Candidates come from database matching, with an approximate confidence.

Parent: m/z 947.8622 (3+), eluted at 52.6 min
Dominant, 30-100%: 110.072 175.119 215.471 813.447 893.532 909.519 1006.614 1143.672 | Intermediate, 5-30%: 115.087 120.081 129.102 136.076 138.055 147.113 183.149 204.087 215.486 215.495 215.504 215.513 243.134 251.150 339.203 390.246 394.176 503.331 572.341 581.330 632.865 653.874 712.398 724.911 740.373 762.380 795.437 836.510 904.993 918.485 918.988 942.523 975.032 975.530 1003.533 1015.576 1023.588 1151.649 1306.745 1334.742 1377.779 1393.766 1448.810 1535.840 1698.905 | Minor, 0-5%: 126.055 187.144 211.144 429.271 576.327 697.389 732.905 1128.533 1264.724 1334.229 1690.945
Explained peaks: y1+ +R = 175.12; y3+ +SK = 390.25; y4+ +I = 503.33; y7+ +PHV = 836.51; y8+ +G = 893.53; y9+ +L = 1006.61; y10+ +H = 1143.67; y10++ = 572.34; y11+ +Y = 1306.75; y11++ = 653.87; y12+ +A = 1377.78; y13+ +A = 1448.81; y13++ = 724.91; y15+ +IE = 1690.95; y24+++ = 909.52; b6+ = 712.40; b7+ +T = 813.45; b9+ +PI = 1023.59; b10+ +Q = 1151.65; b10++ = 576.33; b11+ +I = 1264.72; b11++ = 632.87; b12+ +E = 1393.77; b12++ = 697.39; b13++ +A = 732.91; b14+ +A = 1535.84; b15+ +Y = 1698.91; b16++ +H = 918.49; b17++ +L = 975.03; b18++ +G = 1003.53; b24++ = 1334.23; b7-H2O+ = 795.44; int(PI-CO) = 183.15; int(PI) = 211.14; int(IE) = 243.13; int(HL) = 251.15; int(PIQ) = 339.20; int(PIQIE) = 581.33; immonium H = 110.07; immonium Y = 136.08; b16++ isotope = 918.99; b17++ isotope = 975.53
Best candidate: DVRDILTPIQIEAAYHLGPHVISKR [confident]
PTMs: none | Formula: C128H209N37O36 | Monoisotopic mass: 2840.5661 Da | Precursor mass error: -0.5 ppm | Explained intensity: 77% | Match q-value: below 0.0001 | Organism: Homo sapiens | Observed mass: 2840.565 Da

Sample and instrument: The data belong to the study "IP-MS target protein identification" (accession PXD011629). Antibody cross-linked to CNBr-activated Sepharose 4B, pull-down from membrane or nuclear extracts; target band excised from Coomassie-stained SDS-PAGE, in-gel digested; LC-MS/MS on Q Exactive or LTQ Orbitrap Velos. Conditions of this sample: material: SDS-PAGE gel band of immunoprecipitate; treatment: immunoprecipitation with monoclonal antibody; extract: antibody pull-down, in-gel digest. Proteolysis was carried out with trypsin. The method of fragmentation was HCD.